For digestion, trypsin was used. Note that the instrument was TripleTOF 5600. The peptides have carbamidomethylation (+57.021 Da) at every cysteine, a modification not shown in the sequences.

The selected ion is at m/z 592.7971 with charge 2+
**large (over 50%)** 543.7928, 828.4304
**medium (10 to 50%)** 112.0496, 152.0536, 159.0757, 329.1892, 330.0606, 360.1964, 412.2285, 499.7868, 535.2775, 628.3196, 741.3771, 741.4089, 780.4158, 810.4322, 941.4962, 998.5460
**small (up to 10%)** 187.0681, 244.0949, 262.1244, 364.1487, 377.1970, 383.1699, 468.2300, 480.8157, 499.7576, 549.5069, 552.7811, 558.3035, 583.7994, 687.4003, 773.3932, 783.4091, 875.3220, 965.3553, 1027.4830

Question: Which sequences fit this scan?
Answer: DAGISLTDHQK
Conf.: very strong
Lower-ranked matches: none

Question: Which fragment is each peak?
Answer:
  159.0757 a2
  187.0681 b2
  244.0949 b3
  412.2285 y3
  499.7576 y9++
  535.2775 y10++
  583.7994 parent-H2O++
  741.3771 y6
  828.4304 y7
  941.4962 y8
  998.5460 y9

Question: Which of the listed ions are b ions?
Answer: b2 and b3.

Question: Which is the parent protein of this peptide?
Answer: Ribosomal RNA small subunit methyltransferase G (rsmG, P0A6U7), residues 11 to 21.

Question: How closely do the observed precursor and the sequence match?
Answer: -3.1 ppm, based on a calculated m/z of 592.7989.

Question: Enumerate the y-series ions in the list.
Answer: y3, y6, y7, y8, y9 and y10.